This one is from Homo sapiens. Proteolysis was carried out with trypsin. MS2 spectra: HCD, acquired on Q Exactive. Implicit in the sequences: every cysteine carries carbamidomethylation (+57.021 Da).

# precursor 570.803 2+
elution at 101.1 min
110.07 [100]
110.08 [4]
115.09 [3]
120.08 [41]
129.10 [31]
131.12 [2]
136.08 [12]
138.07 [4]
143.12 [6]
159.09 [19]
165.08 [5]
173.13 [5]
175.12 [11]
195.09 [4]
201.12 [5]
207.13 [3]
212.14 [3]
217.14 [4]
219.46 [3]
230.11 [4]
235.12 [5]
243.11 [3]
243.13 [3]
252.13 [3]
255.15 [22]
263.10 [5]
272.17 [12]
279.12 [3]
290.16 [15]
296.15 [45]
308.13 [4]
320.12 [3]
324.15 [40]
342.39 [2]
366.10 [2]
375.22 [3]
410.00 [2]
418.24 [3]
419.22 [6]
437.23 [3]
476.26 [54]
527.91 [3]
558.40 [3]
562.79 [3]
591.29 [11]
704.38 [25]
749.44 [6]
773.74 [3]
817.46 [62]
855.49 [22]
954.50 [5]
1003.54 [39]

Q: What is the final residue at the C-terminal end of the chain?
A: Arginine (R)

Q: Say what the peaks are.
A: 175.12 is y1 +R; 272.17 is y2 +P; 476.26 is y4 +GF; 591.29 is y5 +D; 296.15 is y5^2; 704.38 is y6 +L; 817.46 is y7 +L; 1003.54 is y8 +W; 324.15 is b2 +HW; 437.23 is b3 +L; 255.15 is y2-NH3; 419.22 is b3-H2O; 320.12 is internal-DGF; 110.07 is H immonium; 120.08 is F immonium; 159.09 is W immonium

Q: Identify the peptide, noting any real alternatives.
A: HWLLDGFPR
Confidence in the match: near certain

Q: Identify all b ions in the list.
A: b2 and b3.

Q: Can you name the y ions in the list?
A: y1, y2, y4, y5, y6, y7 and y8.

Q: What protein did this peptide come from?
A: Adenylate kinase 4, mitochondrial (AK4, P27144), residues 84 to 92.